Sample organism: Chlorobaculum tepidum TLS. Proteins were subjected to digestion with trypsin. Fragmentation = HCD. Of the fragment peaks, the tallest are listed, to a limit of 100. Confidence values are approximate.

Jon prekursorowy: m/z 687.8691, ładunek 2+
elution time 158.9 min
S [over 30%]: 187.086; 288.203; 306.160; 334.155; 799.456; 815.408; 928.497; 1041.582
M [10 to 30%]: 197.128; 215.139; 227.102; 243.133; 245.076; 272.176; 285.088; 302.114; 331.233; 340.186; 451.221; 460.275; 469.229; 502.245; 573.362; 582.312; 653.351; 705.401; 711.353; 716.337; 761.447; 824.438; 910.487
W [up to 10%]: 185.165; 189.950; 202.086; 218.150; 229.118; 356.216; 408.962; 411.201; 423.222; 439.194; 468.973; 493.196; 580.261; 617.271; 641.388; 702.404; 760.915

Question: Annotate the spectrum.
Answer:
mz,ion
334.155,b2
306.160,a2
799.456,y7
1041.582,y9
928.497,y8
469.229,internal-LEPE
243.133,internal-LE
331.233,y3
227.102,internal-EP
340.186,internal-LEP
460.275,y4
582.312,internal-PELEL
215.139,internal-LE-28
653.351,internal-PELELA
910.487,y8-18
573.362,y5
702.404,y6
356.216,internal-LEL
218.150,y2

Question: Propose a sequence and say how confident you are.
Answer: FWLEPELELAK [99%]
Looks chimeric with: WDLELYENALVVDSHMK/3 at m/z 688.00, with b2 302.114, y4 502.245, y5 617.271, y6 716.337, y7 815.408